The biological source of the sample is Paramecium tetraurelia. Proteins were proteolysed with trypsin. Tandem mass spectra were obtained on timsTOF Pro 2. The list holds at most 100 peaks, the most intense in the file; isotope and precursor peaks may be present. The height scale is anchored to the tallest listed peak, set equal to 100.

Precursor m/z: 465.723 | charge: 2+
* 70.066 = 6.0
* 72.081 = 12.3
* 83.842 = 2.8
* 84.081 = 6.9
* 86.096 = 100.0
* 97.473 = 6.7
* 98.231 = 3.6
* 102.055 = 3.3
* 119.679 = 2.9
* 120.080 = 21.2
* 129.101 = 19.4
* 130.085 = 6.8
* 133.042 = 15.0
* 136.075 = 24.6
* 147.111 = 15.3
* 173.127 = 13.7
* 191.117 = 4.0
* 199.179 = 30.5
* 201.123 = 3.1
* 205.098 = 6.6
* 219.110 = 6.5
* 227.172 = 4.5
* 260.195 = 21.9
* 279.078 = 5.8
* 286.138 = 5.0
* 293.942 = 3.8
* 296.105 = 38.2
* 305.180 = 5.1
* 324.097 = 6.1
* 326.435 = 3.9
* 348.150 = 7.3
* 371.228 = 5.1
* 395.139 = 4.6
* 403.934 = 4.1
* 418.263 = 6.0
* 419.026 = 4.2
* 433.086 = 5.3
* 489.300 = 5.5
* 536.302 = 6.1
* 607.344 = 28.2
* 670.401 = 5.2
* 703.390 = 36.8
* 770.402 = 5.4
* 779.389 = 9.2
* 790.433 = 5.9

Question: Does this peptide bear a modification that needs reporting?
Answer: Yes. What should be reported: carbamidomethylation on C1.

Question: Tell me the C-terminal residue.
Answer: Lysine (K).

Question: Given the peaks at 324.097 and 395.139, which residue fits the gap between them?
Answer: The match is alanine (A): gap 71.042, residue mass 71.037.

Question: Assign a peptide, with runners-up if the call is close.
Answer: C[+57.0215]YAFELK (confidence 98%)

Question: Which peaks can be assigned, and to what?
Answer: 147.111 -> y1, 260.195 -> y2, 536.302 -> y4, 607.344 -> y5, 770.402 -> y6, 324.097 -> b2, 395.139 -> b3, 129.101 -> y1-H2O, 130.085 -> y1-NH3, 371.228 -> y3-H2O, 133.042 -> a1, 296.105 -> a2, 191.117 -> internal AF-CO, 219.110 -> internal AF, 348.150 -> internal AFE, 84.081 -> imm. K-NH3, 86.096 -> imm. L/I, 102.055 -> imm. E, 120.080 -> imm. F, 136.075 -> imm. Y

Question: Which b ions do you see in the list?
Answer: b2 and b3.